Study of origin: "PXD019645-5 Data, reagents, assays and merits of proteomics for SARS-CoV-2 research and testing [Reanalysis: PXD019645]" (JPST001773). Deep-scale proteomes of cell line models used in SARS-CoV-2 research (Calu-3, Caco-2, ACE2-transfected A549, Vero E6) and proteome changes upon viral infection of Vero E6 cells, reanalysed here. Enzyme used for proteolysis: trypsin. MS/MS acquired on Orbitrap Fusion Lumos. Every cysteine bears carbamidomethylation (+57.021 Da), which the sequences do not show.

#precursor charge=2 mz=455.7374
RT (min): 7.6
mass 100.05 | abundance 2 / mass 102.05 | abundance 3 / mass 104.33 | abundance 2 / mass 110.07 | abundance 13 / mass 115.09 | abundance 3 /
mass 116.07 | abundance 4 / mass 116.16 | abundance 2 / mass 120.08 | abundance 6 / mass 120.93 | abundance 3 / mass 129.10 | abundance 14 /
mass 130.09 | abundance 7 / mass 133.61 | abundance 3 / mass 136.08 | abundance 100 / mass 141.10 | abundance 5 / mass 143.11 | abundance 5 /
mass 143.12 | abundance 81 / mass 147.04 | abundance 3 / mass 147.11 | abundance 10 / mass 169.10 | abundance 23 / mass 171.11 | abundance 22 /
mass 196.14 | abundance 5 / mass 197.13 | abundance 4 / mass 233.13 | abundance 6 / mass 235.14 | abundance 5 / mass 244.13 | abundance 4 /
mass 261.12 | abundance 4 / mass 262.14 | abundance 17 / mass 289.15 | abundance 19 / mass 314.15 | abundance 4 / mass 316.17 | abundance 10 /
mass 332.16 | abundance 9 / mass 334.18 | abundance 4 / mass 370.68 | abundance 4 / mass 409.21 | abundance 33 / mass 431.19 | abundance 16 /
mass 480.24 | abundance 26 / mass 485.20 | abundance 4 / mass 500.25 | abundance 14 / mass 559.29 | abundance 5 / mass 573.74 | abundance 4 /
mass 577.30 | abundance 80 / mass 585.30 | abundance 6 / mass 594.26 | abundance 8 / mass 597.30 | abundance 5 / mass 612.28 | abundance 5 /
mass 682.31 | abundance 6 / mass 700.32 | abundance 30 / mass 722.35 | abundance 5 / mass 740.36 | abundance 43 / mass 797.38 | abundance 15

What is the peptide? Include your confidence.
AVYPAFDK
Estimated confidence: 99%

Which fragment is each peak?
120.08 [Imm-F] | 129.10 [y(1)-H2O] | 130.09 [y(1)-NH3] | 136.08 [Imm-Y] | 141.10 [int(PA-CO)] | 143.12 [a(2)] | 147.11 [y(1)] | 169.10 [int(PA)] | 171.11 [b(2)] | 233.13 [int(YP-CO)] | 244.13 [y(2)-H2O] | 261.12 [int(YP)] | 262.14 [y(2)] | 289.15 [y(5) 2+] | 316.17 [b(3)-H2O] | 332.16 [int(YPA)] | 334.18 [b(3)] | 370.68 [y(6) 2+] | 409.21 [y(3)] | 431.19 [int(PAFD)] | 480.24 [y(4)] | 559.29 [y(5)-H2O] | 577.30 [y(5)] | 722.35 [y(6)-H2O] | 740.36 [y(6)]

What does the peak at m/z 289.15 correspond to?
The ion y(5) 2+ accounts for m/z 289.15: the last 5 residues (PAFDK), charge 2+.

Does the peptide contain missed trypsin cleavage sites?
It has none.

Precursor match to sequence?
The theoretical m/z is 455.7371, which gives an error of +0.7 ppm.

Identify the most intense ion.
The peak at m/z 136.08 comes from Imm-Y, that is, the immonium ion of tyrosine.